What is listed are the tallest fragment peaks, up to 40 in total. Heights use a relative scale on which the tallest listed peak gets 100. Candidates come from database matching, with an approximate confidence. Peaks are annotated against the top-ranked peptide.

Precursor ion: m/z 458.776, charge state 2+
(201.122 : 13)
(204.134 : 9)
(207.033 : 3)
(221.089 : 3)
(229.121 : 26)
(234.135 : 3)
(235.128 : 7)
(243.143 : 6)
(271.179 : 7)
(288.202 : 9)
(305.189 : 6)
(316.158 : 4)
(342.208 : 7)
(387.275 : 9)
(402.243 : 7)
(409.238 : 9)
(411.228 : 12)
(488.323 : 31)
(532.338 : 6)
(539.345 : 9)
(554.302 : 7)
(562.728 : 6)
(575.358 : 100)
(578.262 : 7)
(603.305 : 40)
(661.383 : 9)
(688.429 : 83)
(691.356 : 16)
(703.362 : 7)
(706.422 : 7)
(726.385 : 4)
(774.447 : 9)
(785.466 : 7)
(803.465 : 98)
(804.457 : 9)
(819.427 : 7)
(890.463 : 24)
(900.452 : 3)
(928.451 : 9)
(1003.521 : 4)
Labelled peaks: 288.202 is y2 | 387.275 is y3 | 488.323 is y4 | 575.358 is y5 | 688.429 is y6 | 803.465 is y7 | 402.243 is y7^2 | 229.121 is b2 | 342.208 is b3 | 271.179 is y2-17 | 785.466 is y7-18 | 411.228 is b4-18 | 201.122 is a2
Possible sequences:
1) LDLSTVLR	0.30
2) LDISTVLR	0.30
3) IDISTVLR	0.30
Mass alone cannot separate the I and L versions.

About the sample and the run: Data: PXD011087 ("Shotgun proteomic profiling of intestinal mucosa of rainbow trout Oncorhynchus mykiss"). Biological source: Oncorhynchus mykiss. Experimental condition: material: posterior intestinal mucosa; treatment: mock exposure (sterile tryptic soya broth); time: 3 days post exposure; extract: FASP tryptic digest. Protease: trypsin. Instrument = TripleTOF 5600.